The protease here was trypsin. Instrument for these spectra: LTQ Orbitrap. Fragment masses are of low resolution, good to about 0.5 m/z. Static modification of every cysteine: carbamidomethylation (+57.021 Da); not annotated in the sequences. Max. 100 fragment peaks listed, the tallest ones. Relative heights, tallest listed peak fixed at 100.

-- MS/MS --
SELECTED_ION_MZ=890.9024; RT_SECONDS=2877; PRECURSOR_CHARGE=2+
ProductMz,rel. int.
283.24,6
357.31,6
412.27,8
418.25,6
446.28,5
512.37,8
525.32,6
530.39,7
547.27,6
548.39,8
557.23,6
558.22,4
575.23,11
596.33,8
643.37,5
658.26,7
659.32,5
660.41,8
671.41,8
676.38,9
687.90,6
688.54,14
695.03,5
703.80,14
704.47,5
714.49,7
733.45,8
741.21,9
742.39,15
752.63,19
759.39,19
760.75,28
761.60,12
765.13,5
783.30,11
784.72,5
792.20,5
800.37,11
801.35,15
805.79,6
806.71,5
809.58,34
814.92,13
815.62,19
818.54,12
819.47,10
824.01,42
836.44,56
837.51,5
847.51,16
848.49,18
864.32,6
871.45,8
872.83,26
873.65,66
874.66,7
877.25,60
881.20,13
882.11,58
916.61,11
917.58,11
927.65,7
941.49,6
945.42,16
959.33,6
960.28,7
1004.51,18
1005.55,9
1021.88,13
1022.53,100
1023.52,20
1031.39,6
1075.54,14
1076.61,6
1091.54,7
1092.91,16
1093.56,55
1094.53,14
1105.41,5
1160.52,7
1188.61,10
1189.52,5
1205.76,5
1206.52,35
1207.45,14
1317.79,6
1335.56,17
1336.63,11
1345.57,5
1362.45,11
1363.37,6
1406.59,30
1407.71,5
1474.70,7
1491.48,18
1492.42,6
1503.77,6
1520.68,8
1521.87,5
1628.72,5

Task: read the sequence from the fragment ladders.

The precursor ion at m/z 890.9024 carries charge 2+, so its neutral mass is 1779.790 Da.

From the C-terminus, the y series, with water plus one proton (19.018) as its origin:
y ion 548.39: +529.37 = a gap (residues unknown)
y ion 676.38: +127.99 = K/Q
y ion 836.44: +160.06 = C(+57.02)
y ion 1022.53: +186.09 = W
y ion 1093.56: +71.03 = A
y ion 1206.52: +112.96 = L/I
y ion 1335.56: +129.04 = E
y ion 1406.59: +71.03 = A
y ion 1520.68: +114.09 = N
Last y ion to MH+: 260.12 = a gap (could be E + M, or F + L/I, or L/I + M(+15.99), or P + Y, in either order)

For the b series, read from the N-terminus and start from a proton (1.007):
b ion 446.28: +445.27 = a gap (residues unknown)
b ion 575.23: +128.95 = E
b ion 759.39: +184.16 = a gap (could be A + L/I, or P + S, in either order)
b ion 945.42: +186.03 = W
b ion 1105.41: +159.99 = C(+57.02)
b ion 1362.45: +257.04 = a gap (could be A + W, or C(+57.02) + P, or E + K/Q, or R + T, in either order)
b ion 1491.48: +129.03 = E
b ion 1628.72: +137.24 = H
From: last b ion; to: whole peptide (MH+ - H2O); difference: 134.07 = a gap (residues unknown)

b 1362.45 plus y 548.39 differs from the neutral mass plus two protons by 129.04 = E

Result: <gap 260.12>NAELAWC(K/Q)EEH<gap 134.07>, incomplete where a mass is shown. L stands for leucine or isoleucine, which have the same mass.

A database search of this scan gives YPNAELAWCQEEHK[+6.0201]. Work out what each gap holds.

YP weighs 260.116, for the gap of 260.12.
K[+6.0201] weighs 134.115, for the gap of 134.07.
Calculated mass 1779.798 Da; observed 1779.790 Da.

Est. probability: 99%
Fragment assignments:
* 418.25 = a4
* 446.28 = b4
* 548.39 = y4
* 557.23 = b5-18
* 575.23 = b5
* 658.26 = y5-18
* 660.41 = a6
* 671.41 = b6-17
* 676.38 = y5
* 703.80 = y11^2
* 742.39 = b7-17
* 759.39 = b7
* 760.75 = y12^2
* 800.37 = y13-18^2
* 809.58 = y13^2
* 814.92 = b13^2
* 836.44 = y6
* 837.51 = y6 isotope
* 882.11 = prec-18^2
* 945.42 = b8
* 1004.51 = y7-18
* 1005.55 = y7-18 isotope
* 1022.53 = y7
* 1023.52 = y7 isotope
* 1075.54 = y8-18
* 1076.61 = y8-18 isotope
* 1093.56 = y8
* 1094.53 = y8 isotope
* 1105.41 = b9
* 1188.61 = y9-18
* 1206.52 = y9
* 1207.45 = y9 isotope
* 1335.56 = y10
* 1336.63 = y10 isotope
* 1345.57 = b11-17
* 1362.45 = b11
* 1363.37 = b11 isotope
* 1406.59 = y11
* 1407.71 = y11 isotope
* 1474.70 = b12-17
* 1491.48 = b12
* 1492.42 = b12 isotope
* 1520.68 = y12
* 1521.87 = y12 isotope
* 1628.72 = b13